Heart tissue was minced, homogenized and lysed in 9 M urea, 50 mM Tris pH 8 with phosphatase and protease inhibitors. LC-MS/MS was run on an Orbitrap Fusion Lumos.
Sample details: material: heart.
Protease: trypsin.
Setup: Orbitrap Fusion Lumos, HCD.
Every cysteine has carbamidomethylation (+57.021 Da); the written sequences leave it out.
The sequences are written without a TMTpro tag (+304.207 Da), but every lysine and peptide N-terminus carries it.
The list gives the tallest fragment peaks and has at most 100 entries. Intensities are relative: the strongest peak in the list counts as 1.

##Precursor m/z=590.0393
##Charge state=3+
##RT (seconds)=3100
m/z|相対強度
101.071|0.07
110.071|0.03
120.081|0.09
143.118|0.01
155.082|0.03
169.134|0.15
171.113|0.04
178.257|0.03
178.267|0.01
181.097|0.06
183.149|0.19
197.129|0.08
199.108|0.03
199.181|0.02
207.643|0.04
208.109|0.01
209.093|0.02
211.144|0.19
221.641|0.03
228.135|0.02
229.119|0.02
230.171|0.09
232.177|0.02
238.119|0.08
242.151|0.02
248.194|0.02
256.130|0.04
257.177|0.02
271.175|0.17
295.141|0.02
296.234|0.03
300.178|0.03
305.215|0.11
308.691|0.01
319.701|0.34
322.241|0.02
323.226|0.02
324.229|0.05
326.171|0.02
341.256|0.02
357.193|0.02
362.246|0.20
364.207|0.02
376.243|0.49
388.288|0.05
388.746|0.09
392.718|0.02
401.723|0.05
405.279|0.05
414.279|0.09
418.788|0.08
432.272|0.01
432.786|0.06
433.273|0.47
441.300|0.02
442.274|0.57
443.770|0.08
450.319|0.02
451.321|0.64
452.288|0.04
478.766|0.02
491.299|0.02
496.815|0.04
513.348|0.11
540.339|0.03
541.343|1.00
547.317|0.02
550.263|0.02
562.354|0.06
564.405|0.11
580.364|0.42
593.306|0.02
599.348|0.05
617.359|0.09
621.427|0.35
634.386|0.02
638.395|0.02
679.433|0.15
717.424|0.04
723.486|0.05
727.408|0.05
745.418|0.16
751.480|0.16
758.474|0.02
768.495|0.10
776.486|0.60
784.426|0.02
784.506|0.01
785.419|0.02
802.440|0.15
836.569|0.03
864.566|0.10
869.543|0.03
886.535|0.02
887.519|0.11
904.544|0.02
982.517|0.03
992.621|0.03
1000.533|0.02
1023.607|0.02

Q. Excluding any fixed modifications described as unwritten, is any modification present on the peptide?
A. No.

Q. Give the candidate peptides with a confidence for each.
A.
1. HVPLIQPVEK - almost certain

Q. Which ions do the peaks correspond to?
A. 101.071: immonium Q, 110.071: immonium H, 169.134: internal VP-CO, 183.149: internal PL-CO, 197.129: internal VP, 211.144: internal PL, 221.641: b1²⁺, 229.119: internal VE, 242.151: internal IQ, 271.175: b2²⁺, 305.215: whole tag, 319.701: b3²⁺, 324.229: internal PLI, 326.171: internal PVE, 376.243: b4²⁺, 388.746: y4²⁺, 414.279: a1, 432.786: b5²⁺, 442.274: b1, 443.770: y5-H2O²⁺, 451.321: y1, 452.288: internal PLIQ, 496.815: b6²⁺, 513.348: a2, 541.343: b2, 562.354: y2-H2O, 580.364: y2, 638.395: b3, 679.433: y3, 723.486: a4, 751.480: b4, 758.474: y4-H2O, 776.486: y4, 836.569: a5, 864.566: b5, 886.535: y5-H2O, 887.519: y5-NH3, 904.544: y5, 992.621: b6
Probable co-eluting peptide: QPSQGPTFGIK/3 at m/z 590.01, with 564.405: y2, 617.359: b3, 621.427: y3, 745.418: b4, 768.495: y4, 802.440: b5, 869.543: y5